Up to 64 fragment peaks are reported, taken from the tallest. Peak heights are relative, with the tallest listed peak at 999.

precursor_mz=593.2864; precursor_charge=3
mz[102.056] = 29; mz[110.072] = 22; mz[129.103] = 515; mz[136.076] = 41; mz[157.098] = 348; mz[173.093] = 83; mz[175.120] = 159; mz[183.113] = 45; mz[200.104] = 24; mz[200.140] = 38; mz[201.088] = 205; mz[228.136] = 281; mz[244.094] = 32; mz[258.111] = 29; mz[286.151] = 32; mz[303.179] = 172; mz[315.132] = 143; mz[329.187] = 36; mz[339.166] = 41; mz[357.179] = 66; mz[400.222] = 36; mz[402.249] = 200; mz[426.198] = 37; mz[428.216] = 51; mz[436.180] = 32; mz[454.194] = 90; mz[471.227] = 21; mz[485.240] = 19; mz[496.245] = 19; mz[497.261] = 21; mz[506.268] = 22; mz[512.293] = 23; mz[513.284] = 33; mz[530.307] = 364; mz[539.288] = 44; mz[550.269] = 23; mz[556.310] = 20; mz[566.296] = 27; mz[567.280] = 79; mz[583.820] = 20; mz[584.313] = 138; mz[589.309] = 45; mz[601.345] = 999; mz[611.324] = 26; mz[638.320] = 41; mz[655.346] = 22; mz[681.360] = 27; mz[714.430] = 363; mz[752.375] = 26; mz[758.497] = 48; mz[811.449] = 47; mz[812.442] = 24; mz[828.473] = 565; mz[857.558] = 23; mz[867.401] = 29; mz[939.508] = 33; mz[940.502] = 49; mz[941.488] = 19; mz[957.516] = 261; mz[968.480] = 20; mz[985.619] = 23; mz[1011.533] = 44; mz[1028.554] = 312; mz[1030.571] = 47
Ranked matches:
  HSETIITEDYSQAQR (confidence 90%)
Modified residues: none; Molecular formula: C74H116N22O29; Calculated mass: 1776.8279 Da; Error: +5.3 ppm; Cleavages seen: 6 of 14; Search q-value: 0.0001; Source protein: Gamma-glutamyl phosphate reductase (proA, A0A8S0WG84); Protein positions: 339-353; Organism: Acididesulfobacillus acetoxydans; Observed mass: 1776.837 Da
Peaks accounted for:
175.120  y1
303.179  y2
589.309  y5
752.375  y6
867.401  y7
681.360  b6
286.151  y2-NH3
550.269  b5-H2O
102.056  immonium E
110.072  immonium H
136.076  immonium Y
Probably mixed in: GVAENLAQVQR [z=2] - b2 157.098, b3 228.136, b4 357.179, y3 402.249, y4 530.307, y5 601.345, b7 655.346, y6 714.430, y7 828.473, y8 957.516, y9 1028.554

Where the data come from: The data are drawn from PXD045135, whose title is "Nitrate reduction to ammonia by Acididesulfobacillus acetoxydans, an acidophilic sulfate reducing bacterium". Sample from Acididesulfobacillus acetoxydans. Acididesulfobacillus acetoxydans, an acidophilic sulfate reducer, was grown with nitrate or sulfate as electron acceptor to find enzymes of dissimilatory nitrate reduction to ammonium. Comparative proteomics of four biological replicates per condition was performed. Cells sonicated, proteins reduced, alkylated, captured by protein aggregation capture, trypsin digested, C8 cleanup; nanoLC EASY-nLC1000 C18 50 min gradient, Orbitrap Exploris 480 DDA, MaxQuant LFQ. Sample details: strain: DSM 29876; material: cells; medium: anoxic basal medium with glycerol and yeast extract; time: mid-exponential phase; treatment: sulfate as electron acceptor (20 mM sulfate). Protein cleavage by trypsin. The measurements used Orbitrap Exploris 480 as the mass spectrometer and HCD for fragmentation.